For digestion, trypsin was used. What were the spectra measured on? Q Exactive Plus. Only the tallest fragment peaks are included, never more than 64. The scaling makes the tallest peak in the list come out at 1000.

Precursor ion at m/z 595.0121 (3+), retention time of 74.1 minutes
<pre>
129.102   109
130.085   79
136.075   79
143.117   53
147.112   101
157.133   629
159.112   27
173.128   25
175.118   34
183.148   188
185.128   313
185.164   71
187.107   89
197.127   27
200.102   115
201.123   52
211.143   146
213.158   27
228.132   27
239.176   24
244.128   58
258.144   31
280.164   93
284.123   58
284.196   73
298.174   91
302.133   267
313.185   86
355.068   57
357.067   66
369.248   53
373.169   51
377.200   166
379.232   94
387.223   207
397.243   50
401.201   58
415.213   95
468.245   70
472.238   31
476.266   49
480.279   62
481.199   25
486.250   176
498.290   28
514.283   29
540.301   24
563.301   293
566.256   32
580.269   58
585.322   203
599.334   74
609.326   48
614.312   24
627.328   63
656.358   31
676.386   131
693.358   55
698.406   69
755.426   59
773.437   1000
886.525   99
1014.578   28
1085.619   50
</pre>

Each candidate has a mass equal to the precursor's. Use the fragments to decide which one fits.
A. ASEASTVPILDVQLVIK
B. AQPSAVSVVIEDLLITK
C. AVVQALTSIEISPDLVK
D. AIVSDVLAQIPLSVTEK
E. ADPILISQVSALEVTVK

D, i.e. AIVSDVLAQIPLSVTEK. Match counts for b and y ions: 1 for A, 2 for B, 1 for C, 15 for D and 2 for E.

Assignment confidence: 99%
Fragment ions:
129.10: y1-H2O
130.09: y1-NH3
147.11: y1
157.13: a2
159.11: internal-VS-CO
173.13: internal-LS-CO
183.15: internal-IP-CO
185.13: b2
185.16: internal-IV-CO
187.11: internal-VS
200.10: internal-AQ
201.12: internal-LS
211.14: internal-IP
213.16: internal-IV
258.14: y2-H2O
280.16: internal-PLS-H2O
284.12: internal-VSD-H2O
284.20: b3
298.17: internal-PLS
302.13: internal-VSD
313.19: internal-LAQ
377.20: y3
387.22: y7^2
397.24: internal-PLSV
401.20: internal-VSDV
415.21: internal-IVSD
468.25: b5-H2O
476.27: y4
486.25: b5
498.29: internal-PLSVT
563.30: y5
585.32: b6
627.33: internal-PLSVTE
676.39: y6
698.41: b7
755.43: y7-H2O
773.44: y7
886.53: y8
1014.58: y9
1085.62: y10